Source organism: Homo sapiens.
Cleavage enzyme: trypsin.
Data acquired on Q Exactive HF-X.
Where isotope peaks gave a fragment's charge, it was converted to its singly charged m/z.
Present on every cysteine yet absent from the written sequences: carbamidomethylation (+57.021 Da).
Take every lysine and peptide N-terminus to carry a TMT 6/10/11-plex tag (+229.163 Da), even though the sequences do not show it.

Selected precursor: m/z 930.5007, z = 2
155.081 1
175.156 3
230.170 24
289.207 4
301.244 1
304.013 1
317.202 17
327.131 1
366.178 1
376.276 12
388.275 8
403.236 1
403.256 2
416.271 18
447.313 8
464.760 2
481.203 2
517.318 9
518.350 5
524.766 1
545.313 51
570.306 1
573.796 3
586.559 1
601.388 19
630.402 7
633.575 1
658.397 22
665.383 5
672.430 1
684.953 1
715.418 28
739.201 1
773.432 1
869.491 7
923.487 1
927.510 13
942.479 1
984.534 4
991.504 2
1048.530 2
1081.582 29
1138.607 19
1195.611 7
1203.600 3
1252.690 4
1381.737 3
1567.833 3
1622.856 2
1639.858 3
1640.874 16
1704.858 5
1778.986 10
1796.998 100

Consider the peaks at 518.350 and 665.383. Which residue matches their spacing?
Taking the difference yields 147.033, in agreement with methionine (M) with oxidation, residue mass 147.035.

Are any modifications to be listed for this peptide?
Yes. To be listed: oxidation on M12.

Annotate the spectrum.
376.276	y1
447.313	y2
518.350	y3
665.383	y4
991.504	y8
1048.530	y9
524.766	y9^2
317.202	b1
416.271	b2
545.313	b3
658.397	b4
715.418	b5
869.491	b7
1195.611	b11
601.388	y4-CH4SO
773.432	y6-CH4SO
927.510	y8-CH4SO
984.534	y9-CH4SO
1081.582	y10-CH4SO
1138.607	y11-CH4SO
289.207	a1
388.275	a2
517.318	a3
630.402	a4
155.081	int. GP
327.131	int. PGGD
366.178	int. PGPGG
481.203	int. PGPGGD
230.170	tag ion

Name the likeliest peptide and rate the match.
SVELGPGPGGDM(ox)AAK
Reliability: 0.99

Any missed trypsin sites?
Count: 0.